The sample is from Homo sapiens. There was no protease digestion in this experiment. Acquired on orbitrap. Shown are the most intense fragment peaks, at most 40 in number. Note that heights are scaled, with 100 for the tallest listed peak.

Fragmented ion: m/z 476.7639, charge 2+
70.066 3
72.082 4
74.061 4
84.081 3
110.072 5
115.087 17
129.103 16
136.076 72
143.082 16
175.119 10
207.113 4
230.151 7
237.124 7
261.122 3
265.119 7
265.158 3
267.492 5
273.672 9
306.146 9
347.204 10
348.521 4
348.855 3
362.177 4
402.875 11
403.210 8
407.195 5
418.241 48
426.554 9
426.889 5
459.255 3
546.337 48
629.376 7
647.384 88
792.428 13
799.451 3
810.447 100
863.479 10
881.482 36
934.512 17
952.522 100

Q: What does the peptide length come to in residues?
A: 9 residues in total.

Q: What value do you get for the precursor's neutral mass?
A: 951.513 Da = 2 × (m/z − 1.00728).

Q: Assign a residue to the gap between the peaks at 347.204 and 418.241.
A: For a gap of 71.037, the match is alanine (A), with residue mass 71.037.

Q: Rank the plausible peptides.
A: AAYTKATAR (very strong)

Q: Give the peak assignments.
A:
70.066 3 unassigned
72.082 4 unassigned
74.061 4 immonium T
84.081 3 immonium K-NH3
110.072 5 unassigned
115.087 17 a(2)
129.103 16 unassigned
136.076 72 immonium Y
143.082 16 b(2)
175.119 10 y(1)
207.113 4 unassigned
230.151 7 int TK
237.124 7 int YT-CO
261.122 3 unassigned
265.119 7 int YT
265.158 3 y(5)-NH3++
267.492 5 unassigned
273.672 9 y(5)++
306.146 9 b(3)
347.204 10 y(3)
348.521 4 unassigned
348.855 3 unassigned
362.177 4 unassigned
402.875 11 unassigned
403.210 8 unassigned
407.195 5 b(4)
418.241 48 y(4)
426.554 9 unassigned
426.889 5 unassigned
459.255 3 unassigned
546.337 48 y(5)
629.376 7 y(6)-H2O
647.384 88 y(6)
792.428 13 unassigned
799.451 3 unassigned
810.447 100 y(7)
863.479 10 y(8)-H2O
881.482 36 y(8)
934.512 17 unassigned
952.522 100 precursor

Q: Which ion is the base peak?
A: Peak m/z 810.447 -> y(7): the last 7 residues (YTKATAR), charge 1+.

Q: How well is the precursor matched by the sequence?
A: The m/z should be 476.7642 in theory, so the error is -0.6 ppm.

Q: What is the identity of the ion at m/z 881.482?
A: m/z 881.482 is labelled y(8), which refers to the last 8 residues (AYTKATAR), charge 1+.